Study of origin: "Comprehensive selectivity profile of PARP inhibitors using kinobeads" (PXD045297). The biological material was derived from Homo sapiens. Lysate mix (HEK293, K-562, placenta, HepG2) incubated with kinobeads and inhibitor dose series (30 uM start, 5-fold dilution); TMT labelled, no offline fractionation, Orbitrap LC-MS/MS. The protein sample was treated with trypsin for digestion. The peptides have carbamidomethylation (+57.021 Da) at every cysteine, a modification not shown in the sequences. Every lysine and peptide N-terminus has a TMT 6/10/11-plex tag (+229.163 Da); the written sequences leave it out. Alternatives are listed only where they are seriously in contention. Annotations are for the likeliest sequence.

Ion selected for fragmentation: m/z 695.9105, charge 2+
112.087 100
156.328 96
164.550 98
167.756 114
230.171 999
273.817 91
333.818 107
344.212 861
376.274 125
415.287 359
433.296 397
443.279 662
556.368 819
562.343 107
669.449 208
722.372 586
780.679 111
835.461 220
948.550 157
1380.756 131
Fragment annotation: 230.171 -> intact tag, 344.212 -> b1, 556.368 -> b3, 443.279 -> b2, 722.372 -> y4, 433.296 -> y2, 415.287 -> a2, 835.461 -> y5, 669.449 -> b4, 948.550 -> y6, 376.274 -> y1, 562.343 -> y3
ID: NVLICEGK
How sure: 99%
Chemical formula: C55[13C]8H109N13[15N]2O17S; Monoisotopic mass: 1389.8056 Da; Precursor mass error: +0.6 ppm; Intensity explained: 87%; Protein's organism: Homo sapiens; Neutral mass: 1389.806 Da